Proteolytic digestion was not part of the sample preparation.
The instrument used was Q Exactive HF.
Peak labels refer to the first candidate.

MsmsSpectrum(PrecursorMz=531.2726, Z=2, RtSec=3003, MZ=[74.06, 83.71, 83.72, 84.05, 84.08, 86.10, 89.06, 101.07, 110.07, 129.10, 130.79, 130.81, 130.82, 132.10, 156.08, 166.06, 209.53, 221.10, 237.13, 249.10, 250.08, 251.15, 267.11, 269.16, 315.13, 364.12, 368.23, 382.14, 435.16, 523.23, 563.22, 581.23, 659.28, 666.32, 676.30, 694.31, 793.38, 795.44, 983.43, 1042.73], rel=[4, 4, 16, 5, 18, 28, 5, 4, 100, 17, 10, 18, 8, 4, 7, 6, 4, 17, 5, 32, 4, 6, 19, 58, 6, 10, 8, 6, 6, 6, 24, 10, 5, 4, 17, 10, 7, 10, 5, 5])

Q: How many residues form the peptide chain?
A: It has 9 residues.

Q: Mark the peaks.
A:
| m/z | ion |
|---|---|
| 132.10 | y1 |
| 269.16 | y2 |
| 368.23 | y3 |
| 795.44 | y7 |
| 267.11 | b2 |
| 382.14 | b3 |
| 581.23 | b5 |
| 694.31 | b6 |
| 793.38 | b7 |
| 251.15 | y2-H2O |
| 249.10 | b2-H2O |
| 364.12 | b3-H2O |
| 435.16 | b4-H2O |
| 563.22 | b5-H2O |
| 676.30 | b6-H2O |
| 666.32 | a6 |
| 237.13 | VH internal |
| 315.13 | DAQ internal |
| 84.05 | immonium E-H2O |
| 86.10 | immonium L/I |
| 101.07 | immonium Q |
| 110.07 | immonium H |

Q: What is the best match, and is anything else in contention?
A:
1) EHDAQIVHI [0.99]

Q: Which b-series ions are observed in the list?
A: b2, b3, b5, b6 and b7.

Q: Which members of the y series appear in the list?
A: y1, y2, y3 and y7.

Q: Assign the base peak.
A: The peak at m/z 110.07 is immonium H: the immonium ion of histidine.

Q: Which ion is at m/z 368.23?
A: Ion: y3. m/z: 368.23. Corresponds to the last 3 residues (VHI), charge 1+.